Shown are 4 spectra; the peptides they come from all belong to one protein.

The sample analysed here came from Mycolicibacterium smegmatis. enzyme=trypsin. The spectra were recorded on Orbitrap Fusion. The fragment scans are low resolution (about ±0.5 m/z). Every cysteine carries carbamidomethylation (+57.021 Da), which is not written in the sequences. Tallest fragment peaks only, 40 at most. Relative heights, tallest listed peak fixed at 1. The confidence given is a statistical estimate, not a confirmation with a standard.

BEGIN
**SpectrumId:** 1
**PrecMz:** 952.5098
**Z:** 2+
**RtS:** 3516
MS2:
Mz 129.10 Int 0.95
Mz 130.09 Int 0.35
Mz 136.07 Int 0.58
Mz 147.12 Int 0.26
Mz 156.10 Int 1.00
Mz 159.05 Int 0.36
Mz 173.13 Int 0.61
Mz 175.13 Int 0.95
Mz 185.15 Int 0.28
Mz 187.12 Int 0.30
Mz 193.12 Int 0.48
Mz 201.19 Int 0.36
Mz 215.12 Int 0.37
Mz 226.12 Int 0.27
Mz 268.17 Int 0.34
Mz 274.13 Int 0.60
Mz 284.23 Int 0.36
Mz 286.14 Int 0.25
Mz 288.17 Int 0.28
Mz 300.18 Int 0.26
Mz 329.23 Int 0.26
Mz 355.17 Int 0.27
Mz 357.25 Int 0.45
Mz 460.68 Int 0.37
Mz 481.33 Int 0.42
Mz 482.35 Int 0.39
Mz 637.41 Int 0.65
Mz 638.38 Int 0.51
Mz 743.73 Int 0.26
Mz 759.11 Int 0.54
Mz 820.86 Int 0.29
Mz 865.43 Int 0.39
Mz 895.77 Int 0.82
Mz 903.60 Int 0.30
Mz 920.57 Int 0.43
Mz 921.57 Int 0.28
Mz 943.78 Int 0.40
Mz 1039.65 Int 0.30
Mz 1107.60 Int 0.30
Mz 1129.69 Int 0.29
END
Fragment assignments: y1 (156.10), y2 (284.23), y9 (1039.65), b2 (215.12), b3 (286.14), b4 (357.25), b8 (865.43), b10 (1107.60), b3-H2O (268.17), a2 (187.12), a4 (329.23), parent-H2O++ (943.78)
Leading candidate: LTAAIEHELELTEGIKH, probability 0.99

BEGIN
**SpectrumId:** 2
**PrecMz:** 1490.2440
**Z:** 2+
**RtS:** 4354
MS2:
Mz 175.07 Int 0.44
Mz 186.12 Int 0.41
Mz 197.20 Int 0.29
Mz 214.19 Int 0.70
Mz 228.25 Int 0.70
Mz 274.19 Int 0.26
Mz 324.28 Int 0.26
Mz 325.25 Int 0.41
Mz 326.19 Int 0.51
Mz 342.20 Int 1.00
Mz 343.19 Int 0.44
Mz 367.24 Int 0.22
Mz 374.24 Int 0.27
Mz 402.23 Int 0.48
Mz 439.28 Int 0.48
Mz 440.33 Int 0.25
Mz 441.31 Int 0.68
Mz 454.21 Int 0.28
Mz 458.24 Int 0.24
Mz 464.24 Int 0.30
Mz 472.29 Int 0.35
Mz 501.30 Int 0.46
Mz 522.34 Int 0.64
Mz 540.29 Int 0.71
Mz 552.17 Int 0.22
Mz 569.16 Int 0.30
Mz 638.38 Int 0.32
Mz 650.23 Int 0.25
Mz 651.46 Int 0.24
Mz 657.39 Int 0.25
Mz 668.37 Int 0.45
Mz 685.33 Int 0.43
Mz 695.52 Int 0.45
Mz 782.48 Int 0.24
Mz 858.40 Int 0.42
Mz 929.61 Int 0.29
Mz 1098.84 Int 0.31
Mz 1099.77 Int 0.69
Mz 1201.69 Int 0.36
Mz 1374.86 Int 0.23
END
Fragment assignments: y1 (175.07), y2 (274.19), y3 (402.23), y4 (501.30), y5 (638.38), y6 (695.52), y7 (858.40), y8 (929.61), y11 (1201.69), y21++ (1099.77), b2 (214.19), b3 (342.20), b4 (441.31), b6 (685.33), b7 (782.48), y26-H2O++ (1374.86), b2-NH3 (197.20), b3-H2O (324.28), b3-NH3 (325.25), b6-NH3 (668.37), a2 (186.12), a6 (657.39)
Leading candidate: NVQVDEPVEITITGPGEGNTAYGHVQVR, probability 0.99

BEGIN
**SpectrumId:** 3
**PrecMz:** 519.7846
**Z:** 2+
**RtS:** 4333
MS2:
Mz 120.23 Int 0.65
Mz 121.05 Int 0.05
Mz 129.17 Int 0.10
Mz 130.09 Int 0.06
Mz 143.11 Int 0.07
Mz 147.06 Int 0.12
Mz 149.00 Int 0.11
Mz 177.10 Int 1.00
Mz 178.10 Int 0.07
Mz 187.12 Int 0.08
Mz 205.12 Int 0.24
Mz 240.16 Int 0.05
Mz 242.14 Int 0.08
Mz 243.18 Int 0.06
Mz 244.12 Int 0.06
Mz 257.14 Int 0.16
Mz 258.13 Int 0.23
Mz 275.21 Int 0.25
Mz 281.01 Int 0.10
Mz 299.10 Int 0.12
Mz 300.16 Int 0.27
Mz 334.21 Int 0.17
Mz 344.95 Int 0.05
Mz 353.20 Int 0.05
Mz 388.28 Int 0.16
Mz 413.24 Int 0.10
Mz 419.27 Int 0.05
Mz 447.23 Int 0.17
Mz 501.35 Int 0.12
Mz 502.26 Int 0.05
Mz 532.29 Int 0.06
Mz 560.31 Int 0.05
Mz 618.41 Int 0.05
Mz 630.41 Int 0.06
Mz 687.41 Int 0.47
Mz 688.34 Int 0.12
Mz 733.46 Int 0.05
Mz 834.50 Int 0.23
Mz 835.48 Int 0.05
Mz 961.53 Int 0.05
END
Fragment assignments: y1 (147.06), y2 (275.21), y3 (388.28), y4 (501.35), y5 (630.41), y6 (687.41), y7 (834.50), b2 (205.12), y1-H2O (129.17), y2-H2O (257.14), y2-NH3 (258.13), b2-H2O (187.12), b3-H2O (334.21), a2 (177.10), imm F (120.23), y4 M+1 (502.26), y6 M+1 (688.34), y7 M+1 (835.48)
Leading candidate: GFFGELIQK, probability 0.99

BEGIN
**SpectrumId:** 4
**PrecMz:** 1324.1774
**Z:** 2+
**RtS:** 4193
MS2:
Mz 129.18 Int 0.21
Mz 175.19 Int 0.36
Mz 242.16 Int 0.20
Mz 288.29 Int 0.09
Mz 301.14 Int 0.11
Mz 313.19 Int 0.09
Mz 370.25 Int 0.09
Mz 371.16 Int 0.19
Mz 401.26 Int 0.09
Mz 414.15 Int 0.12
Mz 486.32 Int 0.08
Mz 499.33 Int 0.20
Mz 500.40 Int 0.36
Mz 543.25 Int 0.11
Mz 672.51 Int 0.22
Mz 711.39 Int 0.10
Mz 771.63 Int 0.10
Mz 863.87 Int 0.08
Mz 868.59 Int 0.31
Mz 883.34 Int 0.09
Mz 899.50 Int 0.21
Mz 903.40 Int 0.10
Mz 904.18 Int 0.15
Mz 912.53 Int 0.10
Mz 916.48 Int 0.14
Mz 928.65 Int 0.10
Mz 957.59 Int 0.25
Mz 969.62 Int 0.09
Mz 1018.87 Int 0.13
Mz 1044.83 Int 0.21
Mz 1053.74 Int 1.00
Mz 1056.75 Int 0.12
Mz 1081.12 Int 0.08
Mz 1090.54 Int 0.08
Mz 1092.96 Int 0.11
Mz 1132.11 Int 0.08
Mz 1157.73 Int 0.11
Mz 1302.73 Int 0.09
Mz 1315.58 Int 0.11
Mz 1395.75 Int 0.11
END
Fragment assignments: y1 (175.19), y2 (288.29), y3 (401.26), y4 (500.40), y6 (672.51), y7 (771.63), y8 (957.59), y9 (1056.75), y10 (1157.73), y12 (1395.75), y15++ (868.59), y17++ (969.62), y19++ (1053.74), b2 (129.18), b3 (242.16), b4 (370.25), b10 (912.53), y19-H2O++ (1044.83), parent-H2O++ (1315.58)
Leading candidate: GALQGDPASDKPDTHTVWVGDVLIR, probability 0.99

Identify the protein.
FeS assembly protein SufD (MSMEI_3044, I7FLB0).

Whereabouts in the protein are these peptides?
NVQVDEPVEITITGPGEGNTAYGHVQVR (122-149), GALQGDPASDKPDTHTVWVGDVLIR (272-296), GFFGELIQK (369-377), LTAAIEHELELTEGIKH (387-403).

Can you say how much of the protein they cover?
20% of the protein: 79 of 403 residues.